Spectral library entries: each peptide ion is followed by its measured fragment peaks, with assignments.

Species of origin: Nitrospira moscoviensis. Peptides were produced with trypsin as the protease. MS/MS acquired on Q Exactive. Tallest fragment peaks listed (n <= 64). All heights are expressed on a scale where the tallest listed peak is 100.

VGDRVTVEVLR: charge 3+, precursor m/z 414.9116
86.097	77	Imm-L/I
101.072	18	?
102.056	7	Imm-E
102.092	17	?
104.054	5	?
110.072	20	?
112.087	8	Imm-R-NH3
115.087	6	?
116.071	4	?
120.081	35	?
123.081	7	?
123.118	6	?
129.103	43	a2
130.066	6	?
130.087	10	?
136.076	35	?
142.123	8	?
143.118	8	?
147.113	15	?
158.093	14	y1-NH3
169.134	6	?
173.129	7	?
175.119	66	y1
185.165	17	?
186.089	5	?
187.145	100	?
201.124	7	?
213.088	7	?
213.161	6	?
215.140	9	?
216.124	6	?
229.119	5	?
234.145	6	?
271.178	7	y2-NH3
285.135	6	?
288.204	9	y2
305.162	8	?
312.131	5	?
338.188	7	?
344.977	8	?
345.177	4	?
387.272	15	y3
428.223	5	b4
456.293	6	internal RVTV
457.292	11	?
485.250	15	?
486.312	10	?
486.805	5	?
516.316	18	y4
543.816	4	y9^2
544.316	4	y9^2 13C
572.330	43	y10^2
596.287	7	?
600.344	4	a6
610.326	4	b6-H2O
614.294	45	?
615.384	6	y5
616.378	7	?
628.344	8	b6
716.433	8	y6
727.389	5	?
757.386	8	?
815.498	5	y7
856.447	5	b8
Certainty: 0.99